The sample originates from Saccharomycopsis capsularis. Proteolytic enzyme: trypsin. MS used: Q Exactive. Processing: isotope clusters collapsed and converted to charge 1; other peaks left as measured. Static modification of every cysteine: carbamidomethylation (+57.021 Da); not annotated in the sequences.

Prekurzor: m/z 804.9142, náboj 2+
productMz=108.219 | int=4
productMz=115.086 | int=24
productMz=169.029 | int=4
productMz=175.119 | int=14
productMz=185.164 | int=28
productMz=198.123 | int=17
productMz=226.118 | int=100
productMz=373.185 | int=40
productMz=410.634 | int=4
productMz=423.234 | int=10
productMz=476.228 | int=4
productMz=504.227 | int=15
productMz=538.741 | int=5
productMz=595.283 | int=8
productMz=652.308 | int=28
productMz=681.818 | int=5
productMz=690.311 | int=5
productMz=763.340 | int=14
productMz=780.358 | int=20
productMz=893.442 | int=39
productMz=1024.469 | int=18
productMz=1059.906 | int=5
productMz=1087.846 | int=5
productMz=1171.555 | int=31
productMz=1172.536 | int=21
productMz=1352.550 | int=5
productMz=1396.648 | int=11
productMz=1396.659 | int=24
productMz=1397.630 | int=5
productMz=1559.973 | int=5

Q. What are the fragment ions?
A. 175.119 y1 | 423.234 y3 | 595.283 y5 | 652.308 y6 | 780.358 y7 | 893.442 y8 | 1024.469 y9 | 1171.555 y10 | 1396.659 y12 | 763.340 y7-17 | 504.227 y9-17^2 | 690.311 y12-17^2 | 185.164 a2 | 198.123 internal PQ-28 | 226.118 internal PQ | 373.185 internal PQF

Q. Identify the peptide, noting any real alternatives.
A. VIPQFMLQGGDFTR 0.99

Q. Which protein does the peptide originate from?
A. Peptidyl-prolyl cis-trans isomerase (DASC09_021490, A0AAV5QJB2, Saccharomycopsis crataegensis), residues 54 to 67.

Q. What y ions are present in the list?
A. y1, y3, y5, y6, y7, y8, y9, y10 and y12.

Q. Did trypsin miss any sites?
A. No missed cleavages.

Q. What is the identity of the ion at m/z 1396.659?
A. The peak at m/z 1396.659 is the ion y12, which here means the last 12 residues (PQFMLQGGDFTR), charge 1+.